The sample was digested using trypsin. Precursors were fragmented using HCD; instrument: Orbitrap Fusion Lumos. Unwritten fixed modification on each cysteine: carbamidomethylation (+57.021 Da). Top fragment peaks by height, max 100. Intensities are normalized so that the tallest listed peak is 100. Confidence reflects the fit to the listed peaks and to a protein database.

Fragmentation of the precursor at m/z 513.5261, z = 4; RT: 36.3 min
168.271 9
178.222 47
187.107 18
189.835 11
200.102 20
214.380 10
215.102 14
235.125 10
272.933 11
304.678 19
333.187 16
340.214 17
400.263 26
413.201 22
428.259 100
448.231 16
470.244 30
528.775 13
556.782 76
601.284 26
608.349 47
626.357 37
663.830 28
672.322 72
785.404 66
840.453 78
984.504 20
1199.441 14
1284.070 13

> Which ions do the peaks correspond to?
428.26 (b4) | 840.45 (b8) | 556.78 (y11++) | 672.32 (y6) | 785.40 (y7) | 608.35 (b6-H2O) | 626.36 (b6) | 470.24 (y4) | 663.83 (y13++) | 601.28 (y5) | 400.26 (a4) | 413.20 (internal PTVD) | 984.50 (y9) | 200.10 (internal AQ) | 304.68 (b6-H2O++) | 187.11 (internal VD-CO) | 448.23 (y8-H2O++) | 333.19 (y3) | 215.10 (internal VD)

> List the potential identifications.
1. RTGIPTVDVGAAQLAMHSAR [firm, 99%]

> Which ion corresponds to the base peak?
That peak, m/z 428.259, is b4: the first 4 residues (RTGI), charge 1+.